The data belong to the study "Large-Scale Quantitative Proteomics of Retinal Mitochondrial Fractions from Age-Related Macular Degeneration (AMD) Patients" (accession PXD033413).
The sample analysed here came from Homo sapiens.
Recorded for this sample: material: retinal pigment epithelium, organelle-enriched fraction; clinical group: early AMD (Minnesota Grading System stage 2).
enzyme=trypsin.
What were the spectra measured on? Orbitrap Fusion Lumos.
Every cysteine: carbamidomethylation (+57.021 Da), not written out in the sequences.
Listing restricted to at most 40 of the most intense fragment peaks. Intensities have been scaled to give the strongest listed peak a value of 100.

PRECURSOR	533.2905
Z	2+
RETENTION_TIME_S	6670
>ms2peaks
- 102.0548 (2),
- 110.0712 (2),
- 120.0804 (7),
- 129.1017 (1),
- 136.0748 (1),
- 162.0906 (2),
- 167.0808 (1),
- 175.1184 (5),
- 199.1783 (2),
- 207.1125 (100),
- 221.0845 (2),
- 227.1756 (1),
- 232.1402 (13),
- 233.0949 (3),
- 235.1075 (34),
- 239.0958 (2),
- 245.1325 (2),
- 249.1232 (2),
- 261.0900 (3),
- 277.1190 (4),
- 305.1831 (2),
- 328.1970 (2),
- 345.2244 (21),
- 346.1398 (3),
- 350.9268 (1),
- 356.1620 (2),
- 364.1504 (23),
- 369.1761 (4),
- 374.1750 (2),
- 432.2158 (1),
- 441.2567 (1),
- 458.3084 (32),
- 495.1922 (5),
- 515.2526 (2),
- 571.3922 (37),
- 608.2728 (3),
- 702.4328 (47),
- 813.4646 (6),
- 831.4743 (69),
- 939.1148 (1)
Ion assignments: 175.1184 y1 +R | 232.1402 y2 +G | 345.2244 y3 +L | 458.3084 y4 +I | 571.3922 y5 +L | 702.4328 y6 +M | 831.4743 y7 +E | 235.1075 b2 +SF | 364.1504 b3 +E | 495.1922 b4 +M | 608.2728 b5 +L | 328.1970 y3-NH3 | 813.4646 y7-H2O | 346.1398 b3-H2O | 207.1125 a2 | 199.1783 int LI-CO | 227.1756 int LI | 233.0949 int EM-CO | 245.1325 int ML | 249.1232 int FE-CO | 261.0900 int EM | 277.1190 int FE | 356.1620 int EML-H2O | 374.1750 int EML | 102.0548 immonium E | 120.0804 immonium F
Peptide call: SFEMLILGR (confidence 99%)
Mods: none
Error: -2.3 ppm
Explained intensity: 95%
Cleavages seen: 7 of 8
Protein: Solute carrier family 2, facilitated glucose transporter member 1 (SLC2A1, P11166)
Organism: Homo sapiens
Neutral mass: 1064.566 Da
Residues whose order the peaks leave open: S1-F2